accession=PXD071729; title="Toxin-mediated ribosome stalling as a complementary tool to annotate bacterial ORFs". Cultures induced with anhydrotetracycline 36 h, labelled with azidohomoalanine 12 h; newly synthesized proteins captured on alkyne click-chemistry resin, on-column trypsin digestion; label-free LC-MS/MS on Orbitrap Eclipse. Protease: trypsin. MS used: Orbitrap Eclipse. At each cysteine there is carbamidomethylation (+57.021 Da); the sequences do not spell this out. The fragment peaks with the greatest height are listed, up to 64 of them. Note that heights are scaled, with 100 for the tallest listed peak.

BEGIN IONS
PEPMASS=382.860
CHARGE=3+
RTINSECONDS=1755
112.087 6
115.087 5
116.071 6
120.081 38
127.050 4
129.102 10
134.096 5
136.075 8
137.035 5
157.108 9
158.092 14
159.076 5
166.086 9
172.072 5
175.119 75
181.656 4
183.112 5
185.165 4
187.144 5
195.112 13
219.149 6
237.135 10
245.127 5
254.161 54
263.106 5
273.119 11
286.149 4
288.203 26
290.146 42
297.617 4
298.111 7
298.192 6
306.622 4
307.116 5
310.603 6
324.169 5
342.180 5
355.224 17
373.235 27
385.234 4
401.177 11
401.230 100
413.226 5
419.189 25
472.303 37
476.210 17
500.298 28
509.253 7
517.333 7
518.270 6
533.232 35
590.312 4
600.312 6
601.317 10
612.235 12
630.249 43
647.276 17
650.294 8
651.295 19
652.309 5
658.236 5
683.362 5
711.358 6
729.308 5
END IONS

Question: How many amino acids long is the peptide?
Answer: 10 residues in total.

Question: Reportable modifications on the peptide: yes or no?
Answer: No modification to report.

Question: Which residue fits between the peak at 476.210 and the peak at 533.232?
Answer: Between the peaks lies a gap of 57.022, matching glycine (G), for which the residue mass is 57.021.

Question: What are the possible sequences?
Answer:
  RPFVNGGEDR: 99%

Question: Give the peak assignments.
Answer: 401.23 b3; 175.12 y1; 254.16 b2; 630.25 y6-NH3; 290.15 y2; 120.08 F immonium; 472.30 a4; 533.23 y5; 500.30 b4; 373.24 a3; 419.19 y3; 647.28 y6; 476.21 y4; 158.09 y1-NH3; 273.12 y2-NH3; 401.18 y3-H2O; 237.14 b2-NH3; 157.11 y1-H2O; 711.36 b7-NH3; 112.09 R-NH3 immonium; 245.13 PF internal; 172.07 NG internal

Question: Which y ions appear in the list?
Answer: y1, y2, y3, y4, y5 and y6.

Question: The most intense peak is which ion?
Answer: Ion: b3. m/z: 401.230. Corresponds to the first 3 residues (RPF), charge 1+.

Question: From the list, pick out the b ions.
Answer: b2, b3 and b4.